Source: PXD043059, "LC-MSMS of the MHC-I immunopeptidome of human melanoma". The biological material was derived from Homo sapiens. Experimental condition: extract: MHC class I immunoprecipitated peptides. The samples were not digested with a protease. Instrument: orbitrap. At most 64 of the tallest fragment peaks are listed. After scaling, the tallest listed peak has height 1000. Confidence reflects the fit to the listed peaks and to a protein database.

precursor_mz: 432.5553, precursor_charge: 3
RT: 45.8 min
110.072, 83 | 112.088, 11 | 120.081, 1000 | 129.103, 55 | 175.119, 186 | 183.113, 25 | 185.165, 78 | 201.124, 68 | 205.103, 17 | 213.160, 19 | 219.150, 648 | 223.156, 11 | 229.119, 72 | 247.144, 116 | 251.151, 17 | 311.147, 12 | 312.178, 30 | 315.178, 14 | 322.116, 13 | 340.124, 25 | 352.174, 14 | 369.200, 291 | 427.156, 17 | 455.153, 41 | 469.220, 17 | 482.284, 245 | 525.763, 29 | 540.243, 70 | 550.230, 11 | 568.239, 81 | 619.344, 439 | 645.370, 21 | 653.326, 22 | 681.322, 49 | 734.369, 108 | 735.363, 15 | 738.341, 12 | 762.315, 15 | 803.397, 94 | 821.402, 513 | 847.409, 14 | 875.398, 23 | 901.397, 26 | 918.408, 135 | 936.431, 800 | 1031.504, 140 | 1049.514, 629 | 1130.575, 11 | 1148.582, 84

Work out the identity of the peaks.
175.119 is y1 +R, 312.178 is y2 +H, 369.200 is y3 +G, 482.284 is y4 +L, 619.344 is y5 +H, 734.369 is y6 +D, 821.402 is y7 +S, 936.431 is y8 +D, 1049.514 is y9 +I, 1148.582 is y10 +V, 247.144 is b2 +FV, 352.174 is y3-NH3, 803.397 is y7-H2O, 1031.504 is y9-H2O, 1130.575 is y10-H2O, 219.150 is a2, 185.165 is VI-CO internal, 201.124 is ID-CO internal, 213.160 is VI internal, 223.156 is HL-CO internal, 229.119 is ID internal, 251.151 is HL internal, 322.116 is SDH-H2O internal, 340.124 is SDH internal, 455.153 is DSDH internal, 110.072 is H immonium, 112.088 is R-NH3 immonium, 120.081 is F immonium

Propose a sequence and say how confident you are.
* FVIDSDHLGHR: confident

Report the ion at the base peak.
Identity of m/z 120.081: F immonium - the immonium ion of phenylalanine.

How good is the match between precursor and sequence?
The error is +1.7 ppm, given a calculated m/z of 432.5546.

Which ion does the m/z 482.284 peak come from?
m/z 482.284, ion y4, the last 4 residues (LGHR), charge 1+.

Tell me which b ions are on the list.
b2.